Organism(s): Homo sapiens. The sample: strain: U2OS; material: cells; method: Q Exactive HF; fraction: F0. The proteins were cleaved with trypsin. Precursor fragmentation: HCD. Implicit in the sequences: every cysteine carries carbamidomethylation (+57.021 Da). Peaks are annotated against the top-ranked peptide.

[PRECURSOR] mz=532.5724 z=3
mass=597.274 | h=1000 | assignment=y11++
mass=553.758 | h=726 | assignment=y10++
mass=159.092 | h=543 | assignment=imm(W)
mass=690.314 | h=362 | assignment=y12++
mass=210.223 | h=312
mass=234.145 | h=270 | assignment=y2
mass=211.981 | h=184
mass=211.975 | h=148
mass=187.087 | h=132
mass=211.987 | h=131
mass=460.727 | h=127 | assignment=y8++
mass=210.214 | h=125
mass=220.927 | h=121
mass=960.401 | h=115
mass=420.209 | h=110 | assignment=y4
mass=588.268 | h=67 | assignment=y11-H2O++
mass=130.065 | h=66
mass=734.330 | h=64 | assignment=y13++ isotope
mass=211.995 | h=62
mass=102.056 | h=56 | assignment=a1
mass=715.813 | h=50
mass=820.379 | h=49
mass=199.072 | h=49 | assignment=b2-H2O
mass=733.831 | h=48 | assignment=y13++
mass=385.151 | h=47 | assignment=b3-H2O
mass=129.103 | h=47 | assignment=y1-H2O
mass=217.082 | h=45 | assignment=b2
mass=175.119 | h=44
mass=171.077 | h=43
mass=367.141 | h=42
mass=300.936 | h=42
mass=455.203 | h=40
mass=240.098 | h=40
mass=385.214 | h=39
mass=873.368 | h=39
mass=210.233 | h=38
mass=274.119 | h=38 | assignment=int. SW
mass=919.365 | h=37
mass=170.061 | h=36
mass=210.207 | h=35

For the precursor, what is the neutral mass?
1594.695 Da. Working: subtract the proton mass 1.00728 from the m/z, then multiply by 3.

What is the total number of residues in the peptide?
Peptide length = 14 residues.

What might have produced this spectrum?
ESWSGETRQDGESK
Confidence in the match: firm, 99%